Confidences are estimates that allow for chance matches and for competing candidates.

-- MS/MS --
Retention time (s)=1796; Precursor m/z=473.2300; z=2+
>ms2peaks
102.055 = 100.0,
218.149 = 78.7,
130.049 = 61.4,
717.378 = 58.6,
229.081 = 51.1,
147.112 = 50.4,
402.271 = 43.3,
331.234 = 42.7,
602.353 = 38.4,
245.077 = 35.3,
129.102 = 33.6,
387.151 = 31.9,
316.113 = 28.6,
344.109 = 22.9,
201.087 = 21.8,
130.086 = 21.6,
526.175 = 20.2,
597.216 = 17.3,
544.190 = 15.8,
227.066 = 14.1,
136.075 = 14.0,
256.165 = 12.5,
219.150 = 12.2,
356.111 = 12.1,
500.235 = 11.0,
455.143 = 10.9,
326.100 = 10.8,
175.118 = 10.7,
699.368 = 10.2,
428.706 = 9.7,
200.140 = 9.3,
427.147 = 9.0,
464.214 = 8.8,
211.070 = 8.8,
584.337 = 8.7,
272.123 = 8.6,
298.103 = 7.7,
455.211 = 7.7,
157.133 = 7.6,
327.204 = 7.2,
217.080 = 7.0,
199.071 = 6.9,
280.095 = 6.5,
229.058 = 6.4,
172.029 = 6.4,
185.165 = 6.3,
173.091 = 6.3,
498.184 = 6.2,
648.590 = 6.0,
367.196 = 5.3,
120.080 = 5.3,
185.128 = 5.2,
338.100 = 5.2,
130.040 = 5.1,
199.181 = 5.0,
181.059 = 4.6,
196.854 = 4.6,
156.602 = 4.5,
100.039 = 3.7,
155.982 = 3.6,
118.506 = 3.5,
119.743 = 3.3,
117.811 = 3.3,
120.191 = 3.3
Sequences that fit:
1. (+27.99)-AEDEAALAK (confidence 80%)
Precursor neutral mass: 944.445 Da
Assigned peaks: 147.11 (y1), 218.15 (y2), 331.23 (y3), 402.27 (y4), 602.35 (y6), 717.38 (y7), 100.04 (b1), 229.08 (b2), 344.11 (b3), 544.19 (b5), 129.10 (y1-H2O), 130.09 (y1-NH3), 200.14 (y2-H2O), 584.34 (y6-H2O), 699.37 (y7-H2O), 211.07 (b2-H2O), 326.10 (b3-H2O), 455.14 (b4-H2O), 526.18 (b5-H2O), 597.22 (b6-H2O), 201.09 (a2), 316.11 (a3), 157.13 (AL-CO internal), 185.13 (AL internal), 217.08 (ED-CO internal), 227.07 (ED-H2O internal), 245.08 (ED internal), 256.17 (AAL internal), 272.12 (EAA internal), 327.20 (AALA internal), 387.15 (DEAA internal), 102.06 (imm(E))

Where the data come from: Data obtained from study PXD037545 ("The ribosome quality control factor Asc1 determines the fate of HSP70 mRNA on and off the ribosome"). This one is from Saccharomyces cerevisiae. Sample details: strain: BY4741; material: cell lysate; genotype: Asc1-3xFLAG tagged; treatment: heat shock 42°C; time: 1 h; medium: YPD; extract: anti-FLAG immunoprecipitation. Protease used: trypsin. Tandem mass spectra were obtained on Orbitrap Fusion.